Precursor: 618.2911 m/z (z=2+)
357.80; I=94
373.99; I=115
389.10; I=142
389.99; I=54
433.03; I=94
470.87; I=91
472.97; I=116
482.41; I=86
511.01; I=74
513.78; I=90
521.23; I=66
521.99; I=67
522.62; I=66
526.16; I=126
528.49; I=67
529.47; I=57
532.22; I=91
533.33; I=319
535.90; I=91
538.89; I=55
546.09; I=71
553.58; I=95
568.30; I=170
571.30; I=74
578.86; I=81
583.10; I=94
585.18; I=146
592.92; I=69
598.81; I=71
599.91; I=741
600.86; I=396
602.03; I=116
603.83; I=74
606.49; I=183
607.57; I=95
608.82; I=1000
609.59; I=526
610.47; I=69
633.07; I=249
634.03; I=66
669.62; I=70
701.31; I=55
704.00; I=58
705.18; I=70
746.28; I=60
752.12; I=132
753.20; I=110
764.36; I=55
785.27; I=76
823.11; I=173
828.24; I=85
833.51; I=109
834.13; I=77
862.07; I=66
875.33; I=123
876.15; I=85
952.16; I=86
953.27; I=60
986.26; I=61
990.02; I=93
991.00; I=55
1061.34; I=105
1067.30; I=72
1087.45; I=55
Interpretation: SSGEELTVEER
ID confidence: 0.99
PTMs: none | Backbone bonds with an ion: 5 of 10 | Protein match: 14-3-3 domain-containing protein (KP509_13G008900, A0A8T2TDE3) | Position in protein: 35-45 | Observed mass: 1234.568 Da
Fragment matches: {"y(3)": 433.03, "y(4)": 532.22, "b(6)-H2O": 585.18, "precursor-H2O²⁺": 608.82, "y(5)": 633.07, "y(5)+i": 634.03, "y(6)": 746.28, "b(8)-H2O": 785.27, "y(7)": 875.33, "y(7)+i": 876.15, "y(8)-H2O": 986.26, "y(9) or b(10)": 1061.34}

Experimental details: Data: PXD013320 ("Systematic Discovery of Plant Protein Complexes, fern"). The analysed material came from Ceratopteris richardii. Conditions of this sample: run type: fraction series; material: frond extract; extract: native extract, size exclusion chromatography. Enzymatic digestion was performed using trypsin. The mass spectrometer was Orbitrap Fusion. The fragment scans are low resolution (about ±0.5 m/z).